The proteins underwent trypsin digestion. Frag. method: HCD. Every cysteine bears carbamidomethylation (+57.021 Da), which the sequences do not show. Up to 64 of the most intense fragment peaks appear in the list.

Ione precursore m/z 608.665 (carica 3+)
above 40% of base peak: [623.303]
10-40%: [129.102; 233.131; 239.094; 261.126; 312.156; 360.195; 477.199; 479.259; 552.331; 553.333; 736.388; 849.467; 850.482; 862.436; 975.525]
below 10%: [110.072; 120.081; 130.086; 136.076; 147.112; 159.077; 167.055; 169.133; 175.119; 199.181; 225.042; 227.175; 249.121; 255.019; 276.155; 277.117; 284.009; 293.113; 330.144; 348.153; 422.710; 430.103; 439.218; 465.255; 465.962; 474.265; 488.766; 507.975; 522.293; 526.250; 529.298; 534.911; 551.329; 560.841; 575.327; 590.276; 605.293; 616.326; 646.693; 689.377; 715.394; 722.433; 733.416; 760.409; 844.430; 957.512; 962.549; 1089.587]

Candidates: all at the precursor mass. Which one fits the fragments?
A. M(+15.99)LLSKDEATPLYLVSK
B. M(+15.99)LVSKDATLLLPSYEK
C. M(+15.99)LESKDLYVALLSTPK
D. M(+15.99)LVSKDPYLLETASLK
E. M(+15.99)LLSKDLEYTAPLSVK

(B)

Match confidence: 99%
What each peak is: y1-H2O at 129.102 | y1-NH3 at 130.086 | Imm-Y at 136.076 | y1 at 147.112 | internal-LL-CO at 199.181 | internal-LL at 227.175 | a2 at 233.131 | b2 at 261.126 | y2 at 276.155 | internal-YE at 293.113 | y5++ at 312.156 | internal-PSY-H2O at 330.144 | internal-PSY at 348.153 | b3 at 360.195 | b8-H2O++ at 422.710 | y3 at 439.218 | internal-PSYE at 477.199 | b9-H2O++ at 479.259 | y4 at 526.250 | b5 at 575.327 | y5-H2O at 605.293 | y11-H2O++ at 616.326 | y5 at 623.303 | y12++ at 689.377 | y6 at 736.388 | b8-H2O at 844.430 | y7 at 849.467 | b8 at 862.436 | b9-H2O at 957.512 | y8 at 962.549 | b9 at 975.525